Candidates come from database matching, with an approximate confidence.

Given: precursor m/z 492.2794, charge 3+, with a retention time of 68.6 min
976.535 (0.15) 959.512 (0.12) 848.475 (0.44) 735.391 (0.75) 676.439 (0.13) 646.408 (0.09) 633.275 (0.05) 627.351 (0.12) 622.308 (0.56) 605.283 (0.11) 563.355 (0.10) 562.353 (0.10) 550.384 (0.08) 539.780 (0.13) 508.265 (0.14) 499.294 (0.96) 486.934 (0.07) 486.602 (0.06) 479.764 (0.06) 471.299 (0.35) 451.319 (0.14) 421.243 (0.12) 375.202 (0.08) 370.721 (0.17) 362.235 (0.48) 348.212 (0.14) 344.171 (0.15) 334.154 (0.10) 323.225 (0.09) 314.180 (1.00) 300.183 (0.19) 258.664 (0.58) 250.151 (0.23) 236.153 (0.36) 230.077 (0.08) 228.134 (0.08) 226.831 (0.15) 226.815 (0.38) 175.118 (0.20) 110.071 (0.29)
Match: (+304.21)-GHQLINFWR (99%)
Modified residues: a TMTpro tag on the N-terminus
Formula: C63[13C]7H104N18[15N]2O15
Monoisotopic mass: 1473.8166 Da
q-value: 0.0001
Protein: Shikimate synthase (aroK, Q6MHP6)
Observed mass: 1473.816 Da
Matched peaks:
976.535 (0.15) [y7] 959.512 (0.12) [y7-NH3] 848.475 (0.44) [y6] 735.391 (0.75) [y5] 676.439 (0.13) [unassigned] 646.408 (0.09) [unassigned] 633.275 (0.05) [unassigned] 627.351 (0.12) [b3] 622.308 (0.56) [y4] 605.283 (0.11) [y4-NH3] 563.355 (0.10) [unassigned] 562.353 (0.10) [unassigned] 550.384 (0.08) [unassigned] 539.780 (0.13) [unassigned] 508.265 (0.14) [y3] 499.294 (0.96) [b2] 486.934 (0.07) [parent-NH3+++ isotope] 486.602 (0.06) [parent-NH3+++] 479.764 (0.06) [unassigned] 471.299 (0.35) [a2] 451.319 (0.14) [unassigned] 421.243 (0.12) [unassigned] 375.202 (0.08) [internal-INF] 370.721 (0.17) [b4++] 362.235 (0.48) [b1] 348.212 (0.14) [unassigned] 344.171 (0.15) [y2-NH3] 334.154 (0.10) [internal-FW] 323.225 (0.09) [unassigned] 314.180 (1.00) [b3++] 300.183 (0.19) [unassigned] 258.664 (0.58) [unassigned] 250.151 (0.23) [b2++] 236.153 (0.36) [unassigned] 230.077 (0.08) [unassigned] 228.134 (0.08) [internal-IN] 226.831 (0.15) [unassigned] 226.815 (0.38) [unassigned] 175.118 (0.20) [y1] 110.071 (0.29) [Imm-H]

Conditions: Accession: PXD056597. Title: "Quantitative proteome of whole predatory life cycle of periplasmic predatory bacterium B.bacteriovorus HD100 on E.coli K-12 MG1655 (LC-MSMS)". Organism of origin: Bdellovibrio bacteriovorus HD100. Recorded for this sample: strain: HD100 and K-12 MG1655; material: cell pellet; genotype: wild type; medium: Ca/HEPES buffer. Digestion: trypsin. Spectra from Orbitrap Fusion Lumos.